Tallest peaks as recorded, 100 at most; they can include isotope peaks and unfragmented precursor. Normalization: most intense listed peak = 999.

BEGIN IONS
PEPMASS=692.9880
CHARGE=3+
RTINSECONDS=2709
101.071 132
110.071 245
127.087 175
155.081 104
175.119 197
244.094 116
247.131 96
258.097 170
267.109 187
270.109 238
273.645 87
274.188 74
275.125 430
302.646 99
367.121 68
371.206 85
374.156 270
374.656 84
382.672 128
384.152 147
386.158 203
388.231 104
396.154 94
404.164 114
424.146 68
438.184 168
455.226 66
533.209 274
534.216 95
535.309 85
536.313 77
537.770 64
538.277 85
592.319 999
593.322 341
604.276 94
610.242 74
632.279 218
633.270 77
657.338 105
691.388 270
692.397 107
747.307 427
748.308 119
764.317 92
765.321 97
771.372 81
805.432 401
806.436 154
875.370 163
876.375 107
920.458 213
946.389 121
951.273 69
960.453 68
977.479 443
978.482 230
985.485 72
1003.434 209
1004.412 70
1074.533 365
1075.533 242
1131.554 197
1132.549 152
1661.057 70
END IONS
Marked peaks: 175.119 is y1, 274.188 is y2, 388.231 is y3, 592.319 is y5, 805.432 is y7, 920.458 is y8, 977.479 is y9, 1074.533 is y10, 537.770 is y10(2+), 1131.554 is y11, 275.125 is b2, 404.164 is b3, 533.209 is b4, 267.109 is b4(2+), 632.279 is b5, 747.307 is b6, 374.156 is b6(2+), 875.370 is b7, 438.184 is b7(2+), 371.206 is y3-NH3, 960.453 is y9-NH3, 386.158 is b3-H2O, 247.131 is a2, 127.087 is internal GP-CO, 155.081 is internal GP, 244.094 is internal DQ, 270.109 is internal PGD, 384.152 is internal PGDN, 396.154 is internal HEE, 101.071 is immonium Q, 110.071 is immonium H, 374.656 is b6(2+) M+1, 534.216 is b4 M+1, 593.322 is y5 M+1, 748.308 is b6 M+1, 806.436 is y7 M+1, 876.375 is b7 M+1, 978.482 is y9 M+1, 1075.533 is y10 M+1, 1132.549 is y11 M+1
Best candidate: HHEEVDQAGPGDNVGFNVR
Assignment confidence: confident, 99%
Modified residues: none
Elemental formula: C87H129N29O31
Monoisotopic mass: 2075.9409 Da
Mass error: +0.6 ppm
Cleavages seen: 15 of 18
Neutral mass: 2075.942 Da
Order taken from the database: N13-V14, G15-F16

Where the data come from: Material from Haloferax volcanii was analysed. The study maps the protein-protein interaction network of archaeal translation initiation factors and RNA polymerase subunits in Haloferax volcanii. N-terminally His6-tagged baits were overproduced in deletion or wild-type strains, affinity isolated under high salt, and co-isolated proteins identified by LC-MS/MS, with DHFR-overproducing and empty-vector strains as negative controls, in three biological replicates. Sample details: material: cytoplasmic extract, nickel affinity eluate; extract: His6-tag co-affinity isolation, tryptic digest. Protease: trypsin. Fragment spectra were generated by HCD and measured on LTQ Orbitrap Velos.